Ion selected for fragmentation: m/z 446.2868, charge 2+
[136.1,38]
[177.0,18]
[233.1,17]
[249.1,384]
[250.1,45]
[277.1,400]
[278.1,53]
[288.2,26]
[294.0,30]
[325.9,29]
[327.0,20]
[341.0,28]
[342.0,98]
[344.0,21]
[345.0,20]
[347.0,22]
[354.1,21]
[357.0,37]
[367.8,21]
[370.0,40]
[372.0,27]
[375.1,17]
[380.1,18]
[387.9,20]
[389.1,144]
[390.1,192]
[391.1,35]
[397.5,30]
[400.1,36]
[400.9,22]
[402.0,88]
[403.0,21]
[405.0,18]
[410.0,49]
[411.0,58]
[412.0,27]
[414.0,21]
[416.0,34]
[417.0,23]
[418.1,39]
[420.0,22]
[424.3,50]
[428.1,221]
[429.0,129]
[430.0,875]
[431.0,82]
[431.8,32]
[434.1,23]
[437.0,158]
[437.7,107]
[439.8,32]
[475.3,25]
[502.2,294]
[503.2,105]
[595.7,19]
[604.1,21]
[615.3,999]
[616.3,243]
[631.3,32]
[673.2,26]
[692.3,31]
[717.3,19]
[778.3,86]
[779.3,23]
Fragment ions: 136.1 -> immonium Y; 249.1 -> a2; 277.1 -> b2; 288.2 -> y2; 389.1 -> y3; 390.1 -> b3; 391.1 -> b3 iso1; 437.0 -> precursor-18^2+; 475.3 -> a4; 502.2 -> y4; 615.3 -> y5; 616.3 -> y5 iso1; 778.3 -> y6; 779.3 -> y6 iso1
Candidate peptides:
- IYLLTIR - 99%
Theoretical neutral mass: 890.5589 Da
Error: +0.1 ppm
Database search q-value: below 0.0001
Protein match: Diguanylate cyclase DgcZ (dgcZ, P31129)
Protein positions: 122-128
Measured neutral mass: 890.559 Da

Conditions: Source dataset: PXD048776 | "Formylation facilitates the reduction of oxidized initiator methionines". The sample under study is from Escherichia coli. Sample details: method: C18 nanoLC, Orbitrap Fusion Lumos, positive mode, DDA CID. Cleaved with trypsin. Spectra were acquired by CID fragmentation. Fragments were measured at unit resolution, so match them within 0.5 m/z.